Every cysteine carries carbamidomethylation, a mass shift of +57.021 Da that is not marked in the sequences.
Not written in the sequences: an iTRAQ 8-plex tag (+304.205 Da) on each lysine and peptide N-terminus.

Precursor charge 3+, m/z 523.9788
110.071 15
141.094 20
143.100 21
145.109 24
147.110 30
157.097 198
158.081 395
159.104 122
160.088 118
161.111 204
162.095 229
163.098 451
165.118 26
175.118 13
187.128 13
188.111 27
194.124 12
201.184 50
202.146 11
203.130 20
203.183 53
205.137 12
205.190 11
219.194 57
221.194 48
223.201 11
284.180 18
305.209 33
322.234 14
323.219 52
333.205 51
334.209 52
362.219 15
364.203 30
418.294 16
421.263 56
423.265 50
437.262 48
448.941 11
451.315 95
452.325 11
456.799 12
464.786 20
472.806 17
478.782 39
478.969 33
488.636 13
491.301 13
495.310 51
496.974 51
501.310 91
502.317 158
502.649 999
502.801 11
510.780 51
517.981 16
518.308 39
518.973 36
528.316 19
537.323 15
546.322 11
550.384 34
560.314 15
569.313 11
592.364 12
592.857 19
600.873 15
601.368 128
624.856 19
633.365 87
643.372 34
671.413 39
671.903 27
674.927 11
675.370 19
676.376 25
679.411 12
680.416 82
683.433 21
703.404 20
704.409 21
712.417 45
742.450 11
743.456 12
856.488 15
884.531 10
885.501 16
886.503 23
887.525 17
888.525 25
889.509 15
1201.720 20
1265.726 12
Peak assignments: 305.209 is intact tag; 418.294 is b1; 437.262 is b5^2+; 451.315 is y1; 502.649 is prec-CH4SO^3+; 510.780 is b6^2+; 517.981 is prec-H2O^3+; 518.308 is prec-NH3^3+; 550.384 is y2; 560.314 is b7^2+; 671.413 is b3-NH3; 679.411 is y3-H2O; 742.450 is b4-NH3; 856.488 is b5-NH3
Plausible peptides:
1. IRNANM[Oxidation]VK (confidence 90%)
Modified residues: oxidation on M6; Molecular formula: C53[13C]14H120N20[15N]2O18S; Calculated mass: 1568.9282 Da; Explained intensity: 27%; Cleavages seen: 4 of 7; Organism: Phaeodactylum tricornutum; Neutral mass: 1568.915 Da

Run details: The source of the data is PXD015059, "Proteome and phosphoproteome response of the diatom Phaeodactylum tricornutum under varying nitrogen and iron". The analysed material came from Phaeodactylum tricornutum. Enzyme: trypsin. The instrument in this experiment was LTQ Orbitrap Velos.